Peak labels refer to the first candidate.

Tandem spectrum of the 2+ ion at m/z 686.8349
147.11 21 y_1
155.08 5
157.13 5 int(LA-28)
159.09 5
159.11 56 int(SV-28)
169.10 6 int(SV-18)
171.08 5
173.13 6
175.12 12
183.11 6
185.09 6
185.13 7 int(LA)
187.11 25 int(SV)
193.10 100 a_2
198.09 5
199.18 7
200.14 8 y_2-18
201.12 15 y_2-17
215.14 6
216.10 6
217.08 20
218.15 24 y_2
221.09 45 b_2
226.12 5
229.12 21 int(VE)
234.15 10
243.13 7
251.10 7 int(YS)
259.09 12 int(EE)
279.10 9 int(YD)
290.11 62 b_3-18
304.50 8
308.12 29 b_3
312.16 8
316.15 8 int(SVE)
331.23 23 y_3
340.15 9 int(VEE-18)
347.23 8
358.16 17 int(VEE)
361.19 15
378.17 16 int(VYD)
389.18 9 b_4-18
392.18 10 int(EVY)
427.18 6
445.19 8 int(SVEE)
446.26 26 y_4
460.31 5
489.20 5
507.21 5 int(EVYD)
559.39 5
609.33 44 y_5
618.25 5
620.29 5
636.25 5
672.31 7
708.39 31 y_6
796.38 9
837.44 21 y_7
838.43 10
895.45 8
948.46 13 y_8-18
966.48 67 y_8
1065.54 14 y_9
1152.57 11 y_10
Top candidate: GYSVEEVYDLAK 0.99
Mass error: -0.4 ppm | Bond coverage: 10 of 11 | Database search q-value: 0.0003 | Species: Homo sapiens | Measured neutral mass: 1371.655 Da | Order not fixed by the main ion series: G1-Y2

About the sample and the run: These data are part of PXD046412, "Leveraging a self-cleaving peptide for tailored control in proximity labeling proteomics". The sample was prepared from Homo sapiens. Sample conditions: material: cells; extract: streptavidin pull-down of biotinylated proteins. Proteolysis was carried out with trypsin. Mass spectrometer used: Q Exactive HF. Note that fragments of known charge are reported as if singly charged.